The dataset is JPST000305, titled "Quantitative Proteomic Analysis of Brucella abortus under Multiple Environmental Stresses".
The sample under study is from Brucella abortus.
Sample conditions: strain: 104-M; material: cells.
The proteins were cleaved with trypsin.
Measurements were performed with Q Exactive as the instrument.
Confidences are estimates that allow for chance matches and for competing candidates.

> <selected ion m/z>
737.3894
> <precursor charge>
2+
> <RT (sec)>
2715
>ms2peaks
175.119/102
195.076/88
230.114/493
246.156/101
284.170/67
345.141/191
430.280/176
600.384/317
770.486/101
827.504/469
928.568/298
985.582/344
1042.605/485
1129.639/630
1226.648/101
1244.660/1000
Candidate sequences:
#1 TQDSGGTGGLGLAIAR - very strong, 99%
Modifications: none | Mass error: +4.0 ppm | Bond coverage: 11 of 15 | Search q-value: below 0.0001 | Organism: Brucella abortus | Observed mass: 1472.764 Da | Order not fixed by the main ion series: T1-Q2, G9-L10, G11-L12, A13-I14
Fragment annotation:
| m/z | ion |
|---|---|
| 175.119 | y1 |
| 230.114 | b2 |
| 246.156 | y2 |
| 345.141 | b3 |
| 430.280 | y4 |
| 600.384 | y6 |
| 770.486 | y8 |
| 827.504 | y9 |
| 928.568 | y10 |
| 985.582 | y11 |
| 1042.605 | y12 |
| 1129.639 | y13 |
| 1226.648 | y14-H2O |
| 1244.660 | y14 |